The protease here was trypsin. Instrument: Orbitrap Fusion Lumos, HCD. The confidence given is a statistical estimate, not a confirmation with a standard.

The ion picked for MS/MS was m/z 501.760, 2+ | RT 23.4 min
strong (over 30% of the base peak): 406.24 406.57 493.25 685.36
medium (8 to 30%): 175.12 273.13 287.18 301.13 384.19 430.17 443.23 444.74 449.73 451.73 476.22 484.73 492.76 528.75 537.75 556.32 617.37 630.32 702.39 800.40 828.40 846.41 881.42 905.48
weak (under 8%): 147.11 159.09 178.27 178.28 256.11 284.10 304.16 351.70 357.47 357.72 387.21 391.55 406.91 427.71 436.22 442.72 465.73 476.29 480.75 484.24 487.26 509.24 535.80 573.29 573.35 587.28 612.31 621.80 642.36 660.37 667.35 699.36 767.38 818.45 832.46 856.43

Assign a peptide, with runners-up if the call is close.
NWEIRER
Reliability: near certain

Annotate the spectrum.
159.09 W immonium | 175.12 y1 | 273.13 a2 | 284.10 b2-17 | 287.18 y4^2 | 301.13 b2 | 304.16 y2 | 351.70 y5^2 | 430.17 b3 | 436.22 y6-17^2 | 443.23 y3-17 | 444.74 y6^2 | 492.76 prec-18^2 | 493.25 prec-17^2 | 556.32 y4-17 | 573.35 y4 | 685.36 y5-17 | 699.36 b5 | 702.39 y5 | 800.40 a6 | 828.40 b6
Likely co-fragmented peptide: RDSLASHYSGVSQNIRSK (4+), giving 147.11 y1 | 617.37 y5 | 630.32 b6 | 767.38 b7 | 832.46 y7